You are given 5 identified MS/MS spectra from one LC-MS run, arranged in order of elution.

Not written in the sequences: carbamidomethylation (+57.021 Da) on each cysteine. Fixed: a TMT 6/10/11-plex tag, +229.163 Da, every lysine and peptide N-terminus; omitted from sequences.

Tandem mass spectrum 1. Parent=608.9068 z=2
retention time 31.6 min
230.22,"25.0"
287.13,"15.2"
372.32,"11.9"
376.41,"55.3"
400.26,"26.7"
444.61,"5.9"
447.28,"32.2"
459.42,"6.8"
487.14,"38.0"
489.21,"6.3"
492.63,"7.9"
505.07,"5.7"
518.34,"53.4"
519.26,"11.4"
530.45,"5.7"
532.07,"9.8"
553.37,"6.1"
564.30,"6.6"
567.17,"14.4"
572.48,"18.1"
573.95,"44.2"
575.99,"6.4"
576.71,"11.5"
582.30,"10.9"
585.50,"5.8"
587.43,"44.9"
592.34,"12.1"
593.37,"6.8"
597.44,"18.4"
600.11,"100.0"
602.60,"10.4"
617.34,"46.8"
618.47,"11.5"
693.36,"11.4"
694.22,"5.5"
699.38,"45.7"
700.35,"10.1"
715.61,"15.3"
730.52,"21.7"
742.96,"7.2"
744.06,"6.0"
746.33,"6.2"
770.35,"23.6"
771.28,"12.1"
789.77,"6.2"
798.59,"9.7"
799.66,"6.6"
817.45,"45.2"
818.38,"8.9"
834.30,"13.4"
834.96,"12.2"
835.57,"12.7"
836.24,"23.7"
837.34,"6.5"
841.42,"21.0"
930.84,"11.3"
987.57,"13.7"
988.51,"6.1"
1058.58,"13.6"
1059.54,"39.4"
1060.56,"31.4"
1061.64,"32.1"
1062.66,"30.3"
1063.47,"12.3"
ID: GLSIVAAK (99%)
Mass error: +2.8 ppm
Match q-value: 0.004
Protein: Afadin (AFDN, P55196)
Peak identities: 287.13 [b1]; 372.32 [a2]; 376.41 [y1]; 400.26 [b2]; 447.28 [y2]; 459.42 [a3]; 487.14 [b3]; 518.34 [y3]; 519.26 [y3 M+1]; 582.30 [b4-H2O]; 600.11 [precursor-H2O++]; 617.34 [y4]; 618.47 [y4 M+1]; 699.38 [b5]; 700.35 [b5 M+1]; 730.52 [y5]; 770.35 [b6]; 771.28 [b6 M+1]; 817.45 [y6]; 818.38 [y6 M+1]; 841.42 [b7]

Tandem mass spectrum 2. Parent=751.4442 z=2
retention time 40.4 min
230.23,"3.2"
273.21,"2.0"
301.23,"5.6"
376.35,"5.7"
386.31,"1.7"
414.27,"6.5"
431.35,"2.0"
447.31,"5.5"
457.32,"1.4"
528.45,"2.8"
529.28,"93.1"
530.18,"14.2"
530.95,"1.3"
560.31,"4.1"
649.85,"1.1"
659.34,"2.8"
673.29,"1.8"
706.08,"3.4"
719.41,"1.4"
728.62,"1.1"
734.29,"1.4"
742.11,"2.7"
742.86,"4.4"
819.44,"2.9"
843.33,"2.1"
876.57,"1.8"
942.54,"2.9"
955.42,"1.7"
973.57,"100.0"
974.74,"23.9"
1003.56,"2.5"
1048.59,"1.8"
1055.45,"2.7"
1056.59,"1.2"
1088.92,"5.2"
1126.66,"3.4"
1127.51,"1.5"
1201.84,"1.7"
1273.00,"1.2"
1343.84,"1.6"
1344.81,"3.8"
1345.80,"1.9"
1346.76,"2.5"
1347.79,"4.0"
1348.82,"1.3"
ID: ALDPGCVLAK (99%)
Mass error: -0.1 ppm
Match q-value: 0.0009
Protein: Acetyl-CoA carboxylase 1 (ACACA, Q13085)
Peak identities: 301.23 [b1]; 376.35 [y1]; 414.27 [b2]; 447.31 [y2]; 529.28 [b3]; 530.18 [b3 M+1]; 560.31 [y3]; 659.34 [y4]; 819.44 [y5]; 843.33 [b6]; 942.54 [b7]; 973.57 [y7]; 974.74 [y7 M+1]; 1055.45 [b8]; 1056.59 [b8 M+1]; 1126.66 [b9]; 1127.51 [b9 M+1]

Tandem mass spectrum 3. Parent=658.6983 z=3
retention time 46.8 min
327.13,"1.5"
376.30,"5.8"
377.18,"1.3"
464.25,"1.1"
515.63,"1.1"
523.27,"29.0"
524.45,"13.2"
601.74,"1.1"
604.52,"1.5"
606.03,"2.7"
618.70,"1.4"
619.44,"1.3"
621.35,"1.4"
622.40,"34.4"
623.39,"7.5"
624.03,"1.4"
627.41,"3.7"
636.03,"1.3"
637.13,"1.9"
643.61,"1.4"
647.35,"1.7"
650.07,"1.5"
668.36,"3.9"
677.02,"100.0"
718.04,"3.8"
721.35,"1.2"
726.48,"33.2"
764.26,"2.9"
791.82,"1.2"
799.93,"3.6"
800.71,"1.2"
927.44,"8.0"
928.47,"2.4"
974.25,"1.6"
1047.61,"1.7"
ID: VGYTNYPDNVVFK (99%)
Mass error: +3.4 ppm
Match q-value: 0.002
Protein: Pyruvate carboxylase, mitochondrial (PC, P11498)
Peak identities: 376.30 [y1]; 377.18 [y1 M+1]; 523.27 [y2]; 606.03 [y8++]; 622.40 [y3]; 623.39 [y3 M+1]; 627.41 [b9++]; 677.02 [b10++]; 726.48 [b11++]; 764.26 [b5]; 799.93 [b12++]; 927.44 [b6]; 928.47 [b6 M+1]; 1047.61 [y7]

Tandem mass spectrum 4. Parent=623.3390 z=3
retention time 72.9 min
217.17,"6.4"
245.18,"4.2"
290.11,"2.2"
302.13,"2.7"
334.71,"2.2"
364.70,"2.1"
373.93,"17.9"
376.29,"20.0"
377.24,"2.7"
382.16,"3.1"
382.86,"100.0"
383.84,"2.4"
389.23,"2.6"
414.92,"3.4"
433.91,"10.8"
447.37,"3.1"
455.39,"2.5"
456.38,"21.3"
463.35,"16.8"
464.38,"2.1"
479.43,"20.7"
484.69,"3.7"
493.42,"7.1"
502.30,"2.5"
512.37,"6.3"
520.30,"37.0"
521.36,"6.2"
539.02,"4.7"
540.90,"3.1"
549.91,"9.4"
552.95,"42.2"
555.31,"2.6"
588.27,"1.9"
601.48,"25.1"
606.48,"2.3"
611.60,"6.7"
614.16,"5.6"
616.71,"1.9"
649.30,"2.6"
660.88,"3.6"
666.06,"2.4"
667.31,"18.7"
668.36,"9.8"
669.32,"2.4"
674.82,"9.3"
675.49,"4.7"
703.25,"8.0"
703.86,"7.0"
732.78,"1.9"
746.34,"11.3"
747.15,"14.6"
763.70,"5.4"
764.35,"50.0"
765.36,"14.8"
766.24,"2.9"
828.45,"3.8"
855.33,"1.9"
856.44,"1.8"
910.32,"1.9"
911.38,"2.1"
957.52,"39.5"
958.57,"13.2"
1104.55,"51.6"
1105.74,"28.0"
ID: PLDICEFPFGSK (99%)
Mass error: -0.2 ppm
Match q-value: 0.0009
Protein: Mothers against decapentaplegic homolog 5 (SMAD5, Q99717)
Peak identities: 376.29 [y1]; 377.24 [y1 M+1]; 382.86 [y5++]; 456.38 [y6++]; 463.35 [y2]; 464.38 [y2 M+1]; 479.43 [b6++]; 502.30 [y3-H2O]; 520.30 [y3]; 521.36 [y3 M+1]; 552.95 [b7++]; 555.31 [b3]; 601.48 [b8++]; 667.31 [y4]; 674.82 [b9++]; 747.15 [b11++]; 764.35 [y5]; 765.36 [y5 M+1]; 828.45 [b5]; 957.52 [b6]; 958.57 [b6 M+1]; 1104.55 [b7]; 1105.74 [b7 M+1]

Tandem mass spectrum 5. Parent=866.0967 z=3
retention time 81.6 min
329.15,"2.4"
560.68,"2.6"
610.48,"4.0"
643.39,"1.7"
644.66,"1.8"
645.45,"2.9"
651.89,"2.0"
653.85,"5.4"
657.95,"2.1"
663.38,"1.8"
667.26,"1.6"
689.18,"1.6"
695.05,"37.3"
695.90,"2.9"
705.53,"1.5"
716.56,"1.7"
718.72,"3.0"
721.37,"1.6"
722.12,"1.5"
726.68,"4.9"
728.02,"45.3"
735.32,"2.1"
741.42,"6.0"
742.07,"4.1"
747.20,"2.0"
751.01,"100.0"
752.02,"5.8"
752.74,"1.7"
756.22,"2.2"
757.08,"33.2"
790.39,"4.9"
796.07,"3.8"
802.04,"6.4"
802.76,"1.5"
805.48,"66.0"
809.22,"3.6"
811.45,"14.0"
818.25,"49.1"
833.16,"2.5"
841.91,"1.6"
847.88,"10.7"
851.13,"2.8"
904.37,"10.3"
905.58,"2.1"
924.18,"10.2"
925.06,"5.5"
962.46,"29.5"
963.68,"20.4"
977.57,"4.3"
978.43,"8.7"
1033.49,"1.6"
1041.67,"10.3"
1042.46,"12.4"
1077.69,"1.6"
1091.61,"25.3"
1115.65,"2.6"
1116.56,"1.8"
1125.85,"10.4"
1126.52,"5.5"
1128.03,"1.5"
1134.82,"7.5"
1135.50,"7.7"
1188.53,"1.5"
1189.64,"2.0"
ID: FMLEPDPEHRPDIFQVSYF (99%)
Mass error: +0.5 ppm
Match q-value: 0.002
Protein: BMP-2-inducible protein kinase (BMP2K, Q9NSY1)
Peak identities: 329.15 [y2]; 695.05 [b15+++]; 728.02 [b16+++]; 741.42 [b10++]; 757.08 [b17+++]; 790.39 [y6]; 811.45 [b18+++]; 818.25 [y13++]; 847.88 [b12++]; 904.37 [b13++]; 924.18 [y15++]; 962.46 [b6]; 977.57 [b14++]; 1041.67 [b15++]; 1042.46 [b7-NH3]; 1115.65 [y9]; 1116.56 [y9 M+1]; 1125.85 [b17-H2O++]; 1134.82 [b17++]

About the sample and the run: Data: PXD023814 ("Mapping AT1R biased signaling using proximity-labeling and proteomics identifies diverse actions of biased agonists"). The sample was obtained from Homo sapiens. The sample: material: cells (streptavidin-enriched proximity-labeled proteins); genotype: doxycycline-inducible AT1R-APEX overexpression; extract: biotin-streptavidin enrichment; method: TMT multiplexed labeling, Orbitrap. The enzyme used for digestion was trypsin. The fragments were produced by CID. Fragment tolerance: 0.5 m/z.